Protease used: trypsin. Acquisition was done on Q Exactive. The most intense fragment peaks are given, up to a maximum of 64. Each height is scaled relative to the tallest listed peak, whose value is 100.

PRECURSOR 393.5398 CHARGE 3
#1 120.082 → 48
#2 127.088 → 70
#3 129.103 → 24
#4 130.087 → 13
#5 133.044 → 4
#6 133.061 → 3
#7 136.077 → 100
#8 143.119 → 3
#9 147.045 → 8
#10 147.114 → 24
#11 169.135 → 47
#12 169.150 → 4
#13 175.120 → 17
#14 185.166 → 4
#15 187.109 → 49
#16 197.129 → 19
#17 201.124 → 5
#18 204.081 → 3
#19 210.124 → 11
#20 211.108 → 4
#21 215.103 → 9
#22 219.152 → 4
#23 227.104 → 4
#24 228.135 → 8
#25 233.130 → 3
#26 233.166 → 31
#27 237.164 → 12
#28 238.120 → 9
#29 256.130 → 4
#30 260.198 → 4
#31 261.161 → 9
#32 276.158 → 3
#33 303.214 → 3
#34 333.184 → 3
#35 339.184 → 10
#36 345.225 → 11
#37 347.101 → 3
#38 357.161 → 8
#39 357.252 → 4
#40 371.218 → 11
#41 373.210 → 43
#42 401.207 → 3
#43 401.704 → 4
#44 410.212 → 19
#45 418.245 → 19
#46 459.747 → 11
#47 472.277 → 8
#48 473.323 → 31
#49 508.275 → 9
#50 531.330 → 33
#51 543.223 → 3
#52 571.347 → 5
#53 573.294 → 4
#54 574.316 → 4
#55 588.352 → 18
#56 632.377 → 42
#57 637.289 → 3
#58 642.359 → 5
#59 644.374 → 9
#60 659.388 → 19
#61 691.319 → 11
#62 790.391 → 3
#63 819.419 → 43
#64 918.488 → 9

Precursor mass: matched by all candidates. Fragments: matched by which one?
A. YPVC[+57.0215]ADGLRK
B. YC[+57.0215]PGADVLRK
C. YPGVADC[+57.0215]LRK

Pick A, YPVC[+57.0215]ADGLRK.

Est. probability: 99%
Matched peaks: 147.114: y1 +K | 303.214: y2 +R | 473.323: y4 +GL | 237.164: y4^2 | 588.352: y5 +D | 659.388: y6 +A | 819.419: y7 +C[+57.0215] | 410.212: y7^2 | 918.488: y8 +V | 459.747: y8^2 | 508.275: y9^2 +P | 339.184: y9^3 | 129.103: y1-H2O | 130.087: y1-NH3 | 642.359: y6-NH3 | 401.207: y7-H2O^2 | 401.704: y7-NH3^2 | 233.130: a2 | 347.101: int C[+57.0215]AD | 357.161: int PVC[+57.0215] | 543.223: int PVC[+57.0215]AD | 133.044: immonium C(cam) | 136.077: immonium Y